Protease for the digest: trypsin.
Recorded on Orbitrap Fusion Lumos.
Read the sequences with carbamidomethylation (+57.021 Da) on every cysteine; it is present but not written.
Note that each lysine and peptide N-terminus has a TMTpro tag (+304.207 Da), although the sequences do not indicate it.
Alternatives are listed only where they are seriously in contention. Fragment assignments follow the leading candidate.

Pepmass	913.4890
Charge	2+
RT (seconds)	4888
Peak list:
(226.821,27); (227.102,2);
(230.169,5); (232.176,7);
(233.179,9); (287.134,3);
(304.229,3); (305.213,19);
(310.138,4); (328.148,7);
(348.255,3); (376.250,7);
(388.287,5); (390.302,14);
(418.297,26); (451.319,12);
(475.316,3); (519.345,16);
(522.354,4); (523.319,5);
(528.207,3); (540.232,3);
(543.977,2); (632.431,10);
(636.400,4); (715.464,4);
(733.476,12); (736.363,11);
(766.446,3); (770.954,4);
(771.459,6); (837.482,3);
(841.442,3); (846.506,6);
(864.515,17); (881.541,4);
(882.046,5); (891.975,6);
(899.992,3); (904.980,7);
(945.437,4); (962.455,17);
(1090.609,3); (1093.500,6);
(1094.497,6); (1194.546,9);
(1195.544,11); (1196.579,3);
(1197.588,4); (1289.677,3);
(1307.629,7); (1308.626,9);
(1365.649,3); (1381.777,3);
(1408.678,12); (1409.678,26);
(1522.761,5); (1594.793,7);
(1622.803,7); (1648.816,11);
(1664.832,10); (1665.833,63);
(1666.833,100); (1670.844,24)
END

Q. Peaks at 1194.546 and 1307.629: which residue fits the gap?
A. The interval measures 113.083 and matches leucine or isoleucine (L/I), residue mass 113.084.

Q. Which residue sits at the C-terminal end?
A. Arginine, R.

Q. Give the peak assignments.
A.
ion	m/z
y6	736.363
y8	962.455
y9	1093.500
y10	1194.546
y11	1307.629
y12	1408.678
b1	418.297
b2	519.345
b3	632.431
b4	733.476
b5	864.515
b7	1090.609
y2-NH3	287.134
y8-NH3	945.437
b4-H2O	715.464
b5-H2O	846.506
a1	390.302
precursor-NH3²⁺	904.980
PET-H2O internal	310.138
PET internal	328.148
tag ion	305.213
y9 isotope	1094.497
y10 isotope	1195.544
y11 isotope	1308.626

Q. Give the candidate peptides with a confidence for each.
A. LTLTMPETMSIER
How sure: 99%

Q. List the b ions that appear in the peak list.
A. b1, b2, b3, b4, b5 and b7.

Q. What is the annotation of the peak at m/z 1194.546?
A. Peak at m/z 1194.546, assigned y10: the last 10 residues (TMPETMSIER), charge 1+.